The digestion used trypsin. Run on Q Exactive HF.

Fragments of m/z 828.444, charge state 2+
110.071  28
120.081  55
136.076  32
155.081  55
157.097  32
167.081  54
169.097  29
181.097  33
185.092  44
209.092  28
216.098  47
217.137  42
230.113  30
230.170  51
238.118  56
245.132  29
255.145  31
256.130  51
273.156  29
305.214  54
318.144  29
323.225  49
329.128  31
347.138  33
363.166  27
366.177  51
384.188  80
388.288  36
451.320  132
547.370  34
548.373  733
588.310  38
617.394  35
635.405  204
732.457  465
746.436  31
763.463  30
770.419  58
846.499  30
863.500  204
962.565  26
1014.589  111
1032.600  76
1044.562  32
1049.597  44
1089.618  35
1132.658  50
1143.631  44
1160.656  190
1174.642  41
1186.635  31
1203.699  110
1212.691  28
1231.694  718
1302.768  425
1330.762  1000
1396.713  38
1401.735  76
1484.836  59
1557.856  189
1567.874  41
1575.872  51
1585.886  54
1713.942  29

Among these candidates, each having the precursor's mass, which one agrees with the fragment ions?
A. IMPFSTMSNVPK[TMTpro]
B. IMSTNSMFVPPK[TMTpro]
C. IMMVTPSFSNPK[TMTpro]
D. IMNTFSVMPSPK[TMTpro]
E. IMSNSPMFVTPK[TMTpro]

D

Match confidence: high
Peak labels: {"120.081": "immonium F", "217.137": "a2", "245.132": "b2", "305.214": "tag ion", "329.128": "internal MNT-H2O", "347.138": "internal MNT", "363.166": "internal NTF", "451.320": "y1", "548.373": "y2", "617.394": "y3-H2O", "635.405": "y3", "732.457": "y4", "863.500": "y5", "962.565": "y6", "1049.597": "y7"}